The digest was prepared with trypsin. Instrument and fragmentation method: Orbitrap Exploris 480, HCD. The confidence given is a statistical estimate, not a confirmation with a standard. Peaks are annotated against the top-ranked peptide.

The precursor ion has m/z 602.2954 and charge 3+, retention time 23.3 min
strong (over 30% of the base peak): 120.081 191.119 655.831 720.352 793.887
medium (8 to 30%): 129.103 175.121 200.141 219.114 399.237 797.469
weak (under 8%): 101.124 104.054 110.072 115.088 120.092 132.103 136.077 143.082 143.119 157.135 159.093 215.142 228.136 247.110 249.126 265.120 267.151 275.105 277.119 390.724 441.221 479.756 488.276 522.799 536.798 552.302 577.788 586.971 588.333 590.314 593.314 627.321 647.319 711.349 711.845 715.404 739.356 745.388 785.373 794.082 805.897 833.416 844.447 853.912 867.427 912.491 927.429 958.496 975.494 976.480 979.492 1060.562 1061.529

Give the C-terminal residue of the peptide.
Arginine, i.e. R.

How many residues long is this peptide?
Its length is 15 residues.

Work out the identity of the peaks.
y1 175.121 | y3 441.221 | y7 927.429 | y9++ 577.788 | y10++ 627.321 | y11++ 655.831 | y12++ 720.352 | y13++ 793.887 | y14++ 867.427 | b2 219.114 | y4-NH3++ 277.119 | y11-NH3++ 647.319 | y12-H2O++ 711.349 | y12-NH3++ 711.845 | y13-NH3++ 785.373 | a2 191.119 | int(GVA) 228.136 | H immonium 110.072 | F immonium 120.081

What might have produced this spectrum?
AFFEGVARVEEEHER (confidence 0.99)

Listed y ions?
y1, y3, y7, y9, y10, y11, y12, y13 and y14.

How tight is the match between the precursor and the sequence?
From the calculated m/z, 602.2919, an error of +5.7 ppm follows.

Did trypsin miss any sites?
missed=1; after R8.